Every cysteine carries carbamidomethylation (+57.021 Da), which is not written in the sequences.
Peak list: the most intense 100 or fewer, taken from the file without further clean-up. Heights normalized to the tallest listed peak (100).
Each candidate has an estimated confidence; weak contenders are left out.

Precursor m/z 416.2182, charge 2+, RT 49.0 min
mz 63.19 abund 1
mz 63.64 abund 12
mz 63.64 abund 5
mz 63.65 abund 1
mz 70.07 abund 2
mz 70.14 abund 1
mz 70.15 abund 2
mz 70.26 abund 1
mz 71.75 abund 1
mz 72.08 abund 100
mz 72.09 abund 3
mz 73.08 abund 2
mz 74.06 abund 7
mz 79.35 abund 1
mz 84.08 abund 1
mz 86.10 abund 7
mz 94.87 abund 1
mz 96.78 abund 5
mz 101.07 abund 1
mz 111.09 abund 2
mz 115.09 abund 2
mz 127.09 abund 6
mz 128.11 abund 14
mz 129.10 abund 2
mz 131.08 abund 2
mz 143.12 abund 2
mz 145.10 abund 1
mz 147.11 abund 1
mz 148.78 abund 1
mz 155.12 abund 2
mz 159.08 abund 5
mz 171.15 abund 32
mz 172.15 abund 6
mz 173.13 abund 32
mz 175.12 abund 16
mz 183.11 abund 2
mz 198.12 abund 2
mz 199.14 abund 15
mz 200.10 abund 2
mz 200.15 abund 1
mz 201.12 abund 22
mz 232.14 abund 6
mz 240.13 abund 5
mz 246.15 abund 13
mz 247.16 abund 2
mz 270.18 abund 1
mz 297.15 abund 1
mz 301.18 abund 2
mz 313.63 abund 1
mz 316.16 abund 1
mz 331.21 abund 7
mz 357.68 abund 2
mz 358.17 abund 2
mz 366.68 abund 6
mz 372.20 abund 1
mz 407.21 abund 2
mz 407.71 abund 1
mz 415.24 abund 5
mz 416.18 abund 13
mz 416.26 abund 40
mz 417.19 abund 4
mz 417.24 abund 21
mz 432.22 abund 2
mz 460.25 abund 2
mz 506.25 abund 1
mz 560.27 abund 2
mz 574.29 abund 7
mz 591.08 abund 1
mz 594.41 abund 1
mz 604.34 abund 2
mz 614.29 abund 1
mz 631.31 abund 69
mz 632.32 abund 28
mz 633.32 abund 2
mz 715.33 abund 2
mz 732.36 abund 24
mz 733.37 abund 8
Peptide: VTGNEVGR (confidence 0.99)
Modified residues: none | Chemical formula: C33H58N12O13 | Error: -3.3 ppm | Explained intensity: 59% | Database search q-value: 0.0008 | Observed mass: 830.422 Da | Residues the ladder does not order: none
Labelled peaks: 72.08 is Imm-V | 73.08 is Imm-V 13C | 74.06 is Imm-T | 131.08 is internal-TG-CO | 159.08 is internal-TG | 173.13 is a2 | 175.12 is y1 | 183.11 is b2-H2O | 201.12 is b2 | 232.14 is y2 | 240.13 is b3-H2O | 316.16 is y6^2 | 331.21 is y3 | 357.68 is y7-H2O^2 | 358.17 is y7-NH3^2 | 366.68 is y7^2 | 407.21 is parent-H2O^2 | 407.71 is parent-H2O^2 13C | 460.25 is y4 | 574.29 is y5 | 614.29 is y6-NH3 | 631.31 is y6 | 632.32 is y6 13C | 633.32 is y6 13C2 | 715.33 is y7-NH3 | 732.36 is y7 | 733.37 is y7 13C

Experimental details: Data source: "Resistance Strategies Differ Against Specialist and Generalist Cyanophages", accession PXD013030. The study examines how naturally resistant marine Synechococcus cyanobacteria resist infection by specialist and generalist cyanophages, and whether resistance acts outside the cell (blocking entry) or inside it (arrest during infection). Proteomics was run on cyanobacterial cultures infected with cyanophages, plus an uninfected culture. Sample details: organism: Synechococcus; treatment: cyanophage infection. Cleaved with trypsin. MS/MS on Q Exactive, fragmentation by HCD.